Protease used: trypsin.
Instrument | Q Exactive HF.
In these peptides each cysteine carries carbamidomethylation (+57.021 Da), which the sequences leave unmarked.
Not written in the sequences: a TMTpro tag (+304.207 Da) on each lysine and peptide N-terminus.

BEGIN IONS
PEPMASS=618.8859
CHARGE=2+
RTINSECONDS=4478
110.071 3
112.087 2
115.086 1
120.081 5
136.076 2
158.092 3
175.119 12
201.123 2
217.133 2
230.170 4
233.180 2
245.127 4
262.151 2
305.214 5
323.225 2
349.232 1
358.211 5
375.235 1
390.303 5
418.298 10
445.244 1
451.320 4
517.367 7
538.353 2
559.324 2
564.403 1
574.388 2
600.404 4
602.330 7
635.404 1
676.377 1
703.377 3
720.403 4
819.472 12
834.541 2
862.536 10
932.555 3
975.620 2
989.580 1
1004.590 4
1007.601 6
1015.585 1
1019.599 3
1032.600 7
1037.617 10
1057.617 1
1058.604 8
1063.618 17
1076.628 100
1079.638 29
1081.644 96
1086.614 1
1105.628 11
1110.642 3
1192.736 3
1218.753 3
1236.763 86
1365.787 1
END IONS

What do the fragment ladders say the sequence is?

At charge 2+, a precursor m/z of 618.8859 gives a neutral mass of 1235.757 Da.

Series: y; read from: C-terminus; start: water plus a proton (19.018):
y1 175.119: +156.101 = R
y2 262.151: +87.032 = S
y3 375.235: +113.084 = L/I
y 720.403: +345.168 = a gap that this step does not resolve
y 819.472: +99.069 = V
The last y ion falls 417.29 short of MH+, which corresponds to L/I with the terminal +304.21

The b series goes from the N-terminus, and its starting value is a proton (1.007):
b1 418.298: +417.291 = L/I with the terminal +304.21
b2 517.367: +99.069 = V
b 862.536: +345.169 = a gap that this step does not resolve
b 975.620: +113.084 = L/I
Whole peptide (MH+, less water) minus the last b ion: 243.13 = a gap (could be R + S, in either order)

What the steps support is LV[gap 345.169]LSR; they leave the rest open. I and L are not distinguished.

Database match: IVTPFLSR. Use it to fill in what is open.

The gap of 345.169 is TPF, calculated 345.169.
Its calculated mass is 1235.756 Da, and the precursor gives 1235.757.

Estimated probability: 98%
Ions assigned: [(112.087, "immonium R-NH3"), (120.081, "immonium F"), (158.092, "y1-NH3"), (175.119, "y1"), (245.127, "y2-NH3"), (262.151, "y2"), (305.214, "whole tag"), (358.211, "y3-NH3"), (375.235, "y3"), (390.303, "a1"), (418.298, "b1"), (517.367, "b2"), (600.404, "b3-H2O"), (602.330, "y5-NH3"), (703.377, "y6-NH3"), (720.403, "y6"), (819.472, "y7"), (834.541, "a5"), (862.536, "b5"), (975.620, "b6"), (1236.763, "precursor")]